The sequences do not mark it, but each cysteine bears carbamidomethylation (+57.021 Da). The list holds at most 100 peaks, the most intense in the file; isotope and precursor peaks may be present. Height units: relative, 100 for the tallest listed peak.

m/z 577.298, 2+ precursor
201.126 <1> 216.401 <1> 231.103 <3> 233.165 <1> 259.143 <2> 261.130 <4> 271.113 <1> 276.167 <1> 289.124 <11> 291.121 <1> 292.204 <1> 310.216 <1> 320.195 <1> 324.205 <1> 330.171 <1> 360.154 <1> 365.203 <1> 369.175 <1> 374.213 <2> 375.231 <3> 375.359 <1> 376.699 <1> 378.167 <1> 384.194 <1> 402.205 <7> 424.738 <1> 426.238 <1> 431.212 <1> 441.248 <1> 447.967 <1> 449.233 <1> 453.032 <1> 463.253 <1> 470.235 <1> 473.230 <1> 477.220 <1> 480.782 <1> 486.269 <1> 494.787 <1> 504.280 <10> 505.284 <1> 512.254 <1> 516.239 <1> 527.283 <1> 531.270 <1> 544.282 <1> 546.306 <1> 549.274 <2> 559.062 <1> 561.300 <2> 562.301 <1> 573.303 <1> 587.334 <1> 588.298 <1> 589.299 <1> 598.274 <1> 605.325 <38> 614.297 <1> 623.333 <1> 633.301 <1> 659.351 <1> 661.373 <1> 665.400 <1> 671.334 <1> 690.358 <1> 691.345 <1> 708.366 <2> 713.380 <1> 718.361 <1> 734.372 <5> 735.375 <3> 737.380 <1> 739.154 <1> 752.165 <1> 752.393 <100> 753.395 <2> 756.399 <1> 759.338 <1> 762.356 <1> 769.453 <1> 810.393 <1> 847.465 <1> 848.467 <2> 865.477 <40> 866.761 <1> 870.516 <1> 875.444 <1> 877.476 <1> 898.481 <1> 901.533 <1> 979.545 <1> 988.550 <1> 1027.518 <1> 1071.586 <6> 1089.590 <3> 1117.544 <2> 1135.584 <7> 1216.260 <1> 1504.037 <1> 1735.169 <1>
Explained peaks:
* 276.167 = y(2)
* 375.231 = y(3)
* 504.280 = y(4)
* 605.325 = y(5)
* 752.393 = y(6)
* 376.699 = y(6)++
* 865.477 = y(7)
* 289.124 = b(2)
* 402.205 = b(3)
* 549.274 = b(4)
* 259.143 = y(2)-NH3
* 486.269 = y(4)-H2O
* 588.298 = y(5)-NH3
* 847.465 = y(7)-H2O
* 480.782 = y(8)-H2O++
* 271.113 = b(2)-H2O
* 384.194 = b(3)-H2O
* 261.130 = a(2)
* 374.213 = a(3)
* 360.154 = int FTE-H2O
* 378.167 = int FTE
* 431.212 = int TEVT
* 505.284 = y(4) 13C
* 589.299 = y(5)-NH3 13C
* 753.395 = y(6) 13C
Candidate sequences: {"[Formyl]-M[Oxidation]LLFTEVTR": 0.85, "something else": 0.15}
Chemical formula: C51H84N12O16S; Calculated mass: 1152.5849 Da; Share of listed intensity explained: 76%; Cleavages seen: 6 of 8; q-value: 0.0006; Protein match: Rab GDP dissociation inhibitor beta (Gdi2, Q61598)

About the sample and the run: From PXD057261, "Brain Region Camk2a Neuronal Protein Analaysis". The sample derives from Mus musculus. Sample details: extract: BONCAT-labelled protein enrichment (DBCO beads). Digested with trypsin. The instrument was timsTOF Pro.